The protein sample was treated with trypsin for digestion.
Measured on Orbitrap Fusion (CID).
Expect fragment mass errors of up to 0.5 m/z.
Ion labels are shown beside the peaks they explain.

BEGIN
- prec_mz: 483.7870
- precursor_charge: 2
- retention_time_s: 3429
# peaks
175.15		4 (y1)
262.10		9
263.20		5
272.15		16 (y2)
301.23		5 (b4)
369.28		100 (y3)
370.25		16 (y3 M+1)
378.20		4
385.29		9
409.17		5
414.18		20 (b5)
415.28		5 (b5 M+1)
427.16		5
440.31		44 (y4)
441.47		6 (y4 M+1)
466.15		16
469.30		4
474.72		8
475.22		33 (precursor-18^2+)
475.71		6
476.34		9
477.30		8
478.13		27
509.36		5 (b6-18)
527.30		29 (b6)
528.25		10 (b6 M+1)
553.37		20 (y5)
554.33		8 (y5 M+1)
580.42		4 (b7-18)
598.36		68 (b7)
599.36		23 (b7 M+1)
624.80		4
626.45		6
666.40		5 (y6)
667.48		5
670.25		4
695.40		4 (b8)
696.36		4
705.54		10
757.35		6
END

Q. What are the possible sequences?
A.
#1 SAAALLAPPR (99%)

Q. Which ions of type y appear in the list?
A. y1, y2, y3, y4, y5 and y6.

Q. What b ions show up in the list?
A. b4, b5, b6, b7 and b8.

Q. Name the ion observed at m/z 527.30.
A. It is b6 at m/z 527.30: the first 6 residues (SAAALL), charge 1+.